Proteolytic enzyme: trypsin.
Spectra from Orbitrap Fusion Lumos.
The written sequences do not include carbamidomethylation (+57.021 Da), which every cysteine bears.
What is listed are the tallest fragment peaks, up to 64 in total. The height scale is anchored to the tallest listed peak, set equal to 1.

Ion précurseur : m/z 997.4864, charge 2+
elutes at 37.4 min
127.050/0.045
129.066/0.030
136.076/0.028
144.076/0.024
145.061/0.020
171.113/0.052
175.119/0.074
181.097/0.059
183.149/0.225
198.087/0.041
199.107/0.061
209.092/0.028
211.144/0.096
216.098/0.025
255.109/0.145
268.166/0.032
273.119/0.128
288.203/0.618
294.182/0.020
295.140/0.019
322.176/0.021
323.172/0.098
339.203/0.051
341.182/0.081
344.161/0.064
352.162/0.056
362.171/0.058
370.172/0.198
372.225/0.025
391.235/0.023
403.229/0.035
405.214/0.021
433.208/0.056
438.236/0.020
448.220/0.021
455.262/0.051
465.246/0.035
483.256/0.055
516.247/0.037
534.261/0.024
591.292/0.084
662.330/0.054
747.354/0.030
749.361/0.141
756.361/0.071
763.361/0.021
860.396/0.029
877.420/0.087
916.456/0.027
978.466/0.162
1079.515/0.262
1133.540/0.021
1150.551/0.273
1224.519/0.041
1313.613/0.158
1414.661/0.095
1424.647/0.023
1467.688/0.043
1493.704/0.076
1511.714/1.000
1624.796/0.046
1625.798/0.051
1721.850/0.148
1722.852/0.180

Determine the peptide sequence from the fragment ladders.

The precursor at m/z 997.4864, charge 2+, has a neutral mass of 1992.958 Da.

y series, C-terminal residue first, counted from water plus a proton (19.018):
y1 175.119: +156.101 = R
y2 288.203: +113.084 = L/I
y3 403.229: +115.026 = D
y5 591.292: +188.063 = a mass that would fit G + M, or S + T
y6 662.330: +71.038 = A
y7 749.361: +87.031 = S
y8 877.420: +128.059 = Q
y9 978.466: +101.046 = T
y10 1079.515: +101.049 = T
y11 1150.551: +71.036 = A
y12 1313.613: +163.062 = Y
y13 1414.661: +101.048 = T
y14 1511.714: +97.053 = P
y15 1624.796: +113.082 = L/I
y16 1721.850: +97.054 = P
Last y ion to whole peptide (MH+): 272.12 = an unread stretch

In the b series, reading runs from the N-terminus and begins at a proton (1.007):
b2 145.061: +144.054 = a mass that would fit G + S
b3 273.119: +128.058 = Q
b4 370.172: +97.053 = P
b5 483.256: +113.084 = L/I

So far the sequence reads [144.054]QPLPTYATTQSA[188.063]DLR, with masses in place of the unread parts. Mass does not tell L from I, so L stands for either.

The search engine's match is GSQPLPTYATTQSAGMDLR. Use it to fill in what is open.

144.054 Da is GS, whose residues add up to 144.053.
188.063 Da is GM, whose residues add up to 188.062.
The peptide's calculated mass is 1992.957 Da.

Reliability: 0.99
Labelled peaks:
127.05: b2-H2O
129.07: int. AG
136.08: Imm-Y
145.06: b2
171.11: int. PT-CO
175.12: y1
181.10: int. PT-H2O
183.15: int. PL-CO
198.09: int. SQ-H2O
199.11: int. PT
211.14: int. PL
216.10: int. SQ
255.11: b3-H2O
273.12: b3
288.20: y2
339.20: int. QPL
344.16: int. PTY-H2O
352.16: b4-H2O
362.17: int. PTY
370.17: b4
403.23: y3
433.21: int. PTYA
455.26: a5
465.25: b5-H2O
483.26: b5
591.29: y5
662.33: y6
747.35: y14-H2O(2+)
749.36: y7
756.36: y14(2+)
860.40: y8-NH3
877.42: y8
916.46: y17-H2O(2+)
978.47: y9
1079.52: y10
1150.55: y11
1313.61: y12
1414.66: y13
1493.70: y14-H2O
1511.71: y14
1624.80: y15
1625.80: y15 isotope
1721.85: y16
1722.85: y16 isotope